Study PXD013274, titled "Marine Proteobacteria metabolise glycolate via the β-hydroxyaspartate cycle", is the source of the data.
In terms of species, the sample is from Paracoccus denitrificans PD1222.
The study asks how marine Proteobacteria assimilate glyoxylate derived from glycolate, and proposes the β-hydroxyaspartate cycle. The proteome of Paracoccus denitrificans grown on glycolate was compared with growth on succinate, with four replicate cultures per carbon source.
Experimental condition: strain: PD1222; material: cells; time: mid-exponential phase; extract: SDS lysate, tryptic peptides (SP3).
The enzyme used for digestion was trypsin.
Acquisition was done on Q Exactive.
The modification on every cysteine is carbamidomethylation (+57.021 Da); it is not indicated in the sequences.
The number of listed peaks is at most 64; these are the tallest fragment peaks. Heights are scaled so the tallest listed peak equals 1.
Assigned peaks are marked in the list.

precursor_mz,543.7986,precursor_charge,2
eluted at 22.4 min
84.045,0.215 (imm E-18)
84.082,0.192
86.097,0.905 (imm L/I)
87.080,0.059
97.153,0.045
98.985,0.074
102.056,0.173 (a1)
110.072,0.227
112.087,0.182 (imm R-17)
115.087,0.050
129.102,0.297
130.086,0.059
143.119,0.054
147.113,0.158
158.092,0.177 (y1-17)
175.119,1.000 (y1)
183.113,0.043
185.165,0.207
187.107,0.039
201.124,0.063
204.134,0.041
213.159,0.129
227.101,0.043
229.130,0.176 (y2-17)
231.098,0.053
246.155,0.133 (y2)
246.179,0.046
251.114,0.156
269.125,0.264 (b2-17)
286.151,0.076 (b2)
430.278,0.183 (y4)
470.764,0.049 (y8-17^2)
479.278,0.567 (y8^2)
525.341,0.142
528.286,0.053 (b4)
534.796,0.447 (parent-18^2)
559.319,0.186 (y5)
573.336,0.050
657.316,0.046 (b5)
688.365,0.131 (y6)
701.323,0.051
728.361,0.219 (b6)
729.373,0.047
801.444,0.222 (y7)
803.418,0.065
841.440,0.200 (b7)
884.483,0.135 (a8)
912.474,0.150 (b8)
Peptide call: ERIEEAIAR
How sure: 99%
Mods: none | Chemical formula: C45H79N15O16 | Calculated mass: 1085.5829 Da | Mass error: -0.3 ppm | Share of listed intensity explained: 71% | Backbone bonds with an ion: 8 of 8 | Taxon: Paracoccus denitrificans